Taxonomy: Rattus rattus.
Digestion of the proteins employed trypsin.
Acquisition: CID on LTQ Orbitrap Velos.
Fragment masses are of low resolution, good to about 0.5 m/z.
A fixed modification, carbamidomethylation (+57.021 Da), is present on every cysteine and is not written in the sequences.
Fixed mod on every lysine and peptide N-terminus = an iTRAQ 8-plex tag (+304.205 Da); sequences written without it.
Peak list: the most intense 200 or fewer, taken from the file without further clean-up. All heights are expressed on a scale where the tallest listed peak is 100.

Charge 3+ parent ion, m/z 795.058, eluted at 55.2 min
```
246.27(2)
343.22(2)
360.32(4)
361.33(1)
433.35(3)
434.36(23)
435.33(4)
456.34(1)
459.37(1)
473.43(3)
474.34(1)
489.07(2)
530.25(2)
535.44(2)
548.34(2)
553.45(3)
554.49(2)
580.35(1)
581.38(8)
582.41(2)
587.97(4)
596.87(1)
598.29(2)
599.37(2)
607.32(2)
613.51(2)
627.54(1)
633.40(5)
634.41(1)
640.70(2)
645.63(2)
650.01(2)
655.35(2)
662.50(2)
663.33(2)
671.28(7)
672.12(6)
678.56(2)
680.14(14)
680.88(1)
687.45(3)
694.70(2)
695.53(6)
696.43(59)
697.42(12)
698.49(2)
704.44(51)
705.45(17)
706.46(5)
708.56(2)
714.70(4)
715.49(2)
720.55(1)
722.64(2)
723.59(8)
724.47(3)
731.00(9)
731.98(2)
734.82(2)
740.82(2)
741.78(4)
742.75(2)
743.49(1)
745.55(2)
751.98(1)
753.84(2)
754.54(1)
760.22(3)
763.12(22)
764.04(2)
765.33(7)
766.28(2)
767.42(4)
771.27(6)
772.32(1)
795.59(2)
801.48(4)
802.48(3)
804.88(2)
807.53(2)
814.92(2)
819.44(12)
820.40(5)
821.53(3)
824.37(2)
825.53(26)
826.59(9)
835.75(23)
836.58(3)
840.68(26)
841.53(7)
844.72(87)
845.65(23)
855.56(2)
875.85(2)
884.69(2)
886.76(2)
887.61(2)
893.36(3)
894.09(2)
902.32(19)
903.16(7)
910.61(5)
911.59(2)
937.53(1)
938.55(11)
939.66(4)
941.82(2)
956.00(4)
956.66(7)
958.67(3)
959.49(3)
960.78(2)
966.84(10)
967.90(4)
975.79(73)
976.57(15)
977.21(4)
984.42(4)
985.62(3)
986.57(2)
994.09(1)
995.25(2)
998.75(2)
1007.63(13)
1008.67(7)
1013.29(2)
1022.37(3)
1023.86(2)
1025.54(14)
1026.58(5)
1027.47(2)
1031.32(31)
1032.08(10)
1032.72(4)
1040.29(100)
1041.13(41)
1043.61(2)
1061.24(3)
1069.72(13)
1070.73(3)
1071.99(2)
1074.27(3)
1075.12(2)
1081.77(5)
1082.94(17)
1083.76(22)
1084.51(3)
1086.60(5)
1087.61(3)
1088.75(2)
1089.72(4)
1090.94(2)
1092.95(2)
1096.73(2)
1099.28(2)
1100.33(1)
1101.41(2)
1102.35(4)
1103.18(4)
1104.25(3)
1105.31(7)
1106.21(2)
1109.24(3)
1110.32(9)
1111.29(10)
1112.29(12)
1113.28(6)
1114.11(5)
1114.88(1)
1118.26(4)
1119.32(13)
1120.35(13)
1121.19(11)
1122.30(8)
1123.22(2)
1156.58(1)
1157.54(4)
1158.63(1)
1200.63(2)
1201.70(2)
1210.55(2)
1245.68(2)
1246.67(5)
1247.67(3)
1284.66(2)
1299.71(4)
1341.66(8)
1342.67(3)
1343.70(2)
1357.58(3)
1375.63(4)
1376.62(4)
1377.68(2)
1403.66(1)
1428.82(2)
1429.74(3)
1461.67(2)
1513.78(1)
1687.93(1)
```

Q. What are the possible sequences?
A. EFDELSPSAQRDACLNAR (prob. 99%)

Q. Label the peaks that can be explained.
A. 360.32 (y3), 473.43 (y4), 633.40 (y5), 704.44 (y6), 819.44 (y7), 587.97 (y10 2+), 680.14 (y12 2+), 844.72 (y15 2+), 902.32 (y16 2+), 975.79 (y17 2+), 434.36 (b1), 581.38 (b2), 696.43 (b3), 825.53 (b4), 938.55 (b5), 1025.54 (b6), 840.68 (b12 2+), 956.00 (b14 2+), 1069.72 (b16 2+), 687.45 (y6-NH3), 801.48 (y7-H2O), 1007.63 (b6-H2O), 553.45 (a2), 361.33 (y3 iso1), 435.33 (b1 iso1), 582.41 (b2 iso1), 634.41 (y5 iso1), 697.42 (b3 iso1), 705.45 (y6 iso1), 820.40 (y7 iso1), 826.59 (b4 iso1), 939.66 (b5 iso1), 1008.67 (b6-H2O iso1), 1026.58 (b6 iso1)

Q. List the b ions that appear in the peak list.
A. b1, b2, b3, b4, b5, b6, b12, b14 and b16.

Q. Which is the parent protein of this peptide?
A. Sarcoplasmic/endoplasmic reticulum calcium ATPase 2 (Atp2a2, P11507, Rattus norvegicus), residues 656 to 673 (not unique: other genes encoding it, 2).

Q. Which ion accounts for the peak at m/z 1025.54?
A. Ion b6 is the peak at m/z 1025.54: the first 6 residues (EFDELS), charge 1+.

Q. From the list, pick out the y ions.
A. y3, y4, y5, y6, y7, y10, y12, y15, y16 and y17.